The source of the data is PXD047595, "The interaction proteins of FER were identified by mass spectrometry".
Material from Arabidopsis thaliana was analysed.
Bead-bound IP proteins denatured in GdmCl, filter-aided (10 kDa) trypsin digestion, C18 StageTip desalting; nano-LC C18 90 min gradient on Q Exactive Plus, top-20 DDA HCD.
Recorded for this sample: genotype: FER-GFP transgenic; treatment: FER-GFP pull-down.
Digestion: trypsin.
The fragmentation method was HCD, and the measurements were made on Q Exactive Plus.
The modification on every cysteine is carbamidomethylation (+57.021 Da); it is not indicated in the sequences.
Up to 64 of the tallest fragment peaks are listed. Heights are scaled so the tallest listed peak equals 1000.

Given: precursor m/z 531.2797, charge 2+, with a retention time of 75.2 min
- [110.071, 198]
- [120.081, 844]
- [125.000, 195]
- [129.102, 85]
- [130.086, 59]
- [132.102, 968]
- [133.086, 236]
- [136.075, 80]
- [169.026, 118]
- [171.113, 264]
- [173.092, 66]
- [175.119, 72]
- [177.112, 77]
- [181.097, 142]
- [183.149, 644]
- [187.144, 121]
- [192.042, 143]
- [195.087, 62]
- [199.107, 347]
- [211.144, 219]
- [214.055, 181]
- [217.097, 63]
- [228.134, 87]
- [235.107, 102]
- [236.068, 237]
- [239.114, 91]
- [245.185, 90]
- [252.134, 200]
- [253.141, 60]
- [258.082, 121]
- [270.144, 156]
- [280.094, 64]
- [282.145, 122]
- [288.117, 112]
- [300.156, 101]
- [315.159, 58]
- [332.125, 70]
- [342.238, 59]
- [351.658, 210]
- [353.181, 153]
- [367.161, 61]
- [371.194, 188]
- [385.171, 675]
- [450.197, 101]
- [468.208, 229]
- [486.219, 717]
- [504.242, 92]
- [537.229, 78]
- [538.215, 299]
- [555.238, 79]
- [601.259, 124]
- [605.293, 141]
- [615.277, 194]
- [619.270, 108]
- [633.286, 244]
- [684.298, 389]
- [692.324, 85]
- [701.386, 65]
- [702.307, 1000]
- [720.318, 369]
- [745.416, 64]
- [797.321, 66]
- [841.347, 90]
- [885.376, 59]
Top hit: TPTADFSPIL
Confidence: 0.99
Monoisotopic mass: 1060.5441 Da | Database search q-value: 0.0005 | Precursor neutral mass: 1060.545 Da | Peptide ends: one end was not made by the enzyme | Order not fixed by the main ion series: T1-P2
Peak annotations: 702.307 b7-H2O+, 132.102 y1+, 120.081 imm(F), 486.219 b5+, 385.171 int. PTAD, 183.149 int. PI-CO, 720.318 b7+, 199.107 b2+, 171.113 a2+, 633.286 b6+, 468.208 b5-H2O+, 211.144 int. PI, 252.134 int. PTA-H2O, 615.277 b6-H2O+, 371.194 b4+, 270.144 int. PTA, 353.181 b4-H2O+, 181.097 b2-H2O+, 605.293 a6+, 282.145 b3-H2O+, 288.117 int. TAD, 619.270 int. PTADFS, 235.107 int. FS, 300.156 b3+, 245.185 y2+, 692.324 a7+, 173.092 int. TA, 217.097 int. FS-H2O, 342.238 y3+